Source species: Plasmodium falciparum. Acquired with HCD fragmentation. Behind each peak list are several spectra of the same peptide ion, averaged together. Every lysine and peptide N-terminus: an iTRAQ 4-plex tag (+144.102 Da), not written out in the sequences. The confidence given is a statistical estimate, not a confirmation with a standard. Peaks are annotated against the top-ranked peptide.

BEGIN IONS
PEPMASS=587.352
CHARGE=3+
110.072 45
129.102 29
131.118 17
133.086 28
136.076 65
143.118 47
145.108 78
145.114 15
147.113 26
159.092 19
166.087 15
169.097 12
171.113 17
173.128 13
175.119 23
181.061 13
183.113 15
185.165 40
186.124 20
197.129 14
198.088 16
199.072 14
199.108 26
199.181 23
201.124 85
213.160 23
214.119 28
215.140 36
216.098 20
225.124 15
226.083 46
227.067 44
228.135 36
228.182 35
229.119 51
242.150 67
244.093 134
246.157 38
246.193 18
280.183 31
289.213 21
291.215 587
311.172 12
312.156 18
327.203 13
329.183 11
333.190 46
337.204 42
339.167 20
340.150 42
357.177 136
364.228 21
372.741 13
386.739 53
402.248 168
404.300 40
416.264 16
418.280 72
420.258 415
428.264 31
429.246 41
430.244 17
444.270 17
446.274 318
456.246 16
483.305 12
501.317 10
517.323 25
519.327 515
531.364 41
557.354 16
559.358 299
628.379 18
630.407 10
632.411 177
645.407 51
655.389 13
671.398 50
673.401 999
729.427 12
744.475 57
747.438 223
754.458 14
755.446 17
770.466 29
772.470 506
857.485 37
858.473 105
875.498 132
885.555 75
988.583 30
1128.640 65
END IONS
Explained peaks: 145.108 [whole tag] | 173.128 [internal SL-CO] | 183.113 [internal SL-H2O] | 185.165 [internal VL-CO] | 186.124 [internal NV-CO] | 201.124 [internal SL] | 213.160 [internal VL] | 214.119 [internal NV] | 216.098 [internal QD-CO] | 228.135 [internal LN] | 229.119 [internal DI] | 242.150 [internal LQ] | 244.093 [internal QD] | 246.157 [b1] | 291.215 [y1] | 327.203 [internal LNV] | 333.190 [b2] | 357.177 [internal LQD] | 402.248 [y2-H2O] | 418.280 [a3] | 420.258 [y2] | 428.264 [b3-H2O] | 429.246 [y6-H2O 2+] | 446.274 [b3] | 456.246 [internal VLQD] | 501.317 [y3-H2O] | 519.327 [y3] | 531.364 [a4] | 559.358 [b4] | 632.411 [y4] | 645.407 [a5] | 655.389 [b5-H2O] | 673.401 [b5] | 729.427 [y5-H2O] | 744.475 [a6] | 747.438 [y5] | 754.458 [b6-H2O] | 755.446 [b6-NH3] | 772.470 [b6] | 857.485 [y6-H2O] | 858.473 [y6-NH3] | 875.498 [y6] | 885.555 [b7] | 988.583 [y7] | 1128.640 [b9]
Proposed peptide: TSLLNVLQDIVEK
Reliability: 0.99
PTMs: only the fixed ones
Theoretical neutral mass: 1759.0335 Da
Bond coverage: 12 of 12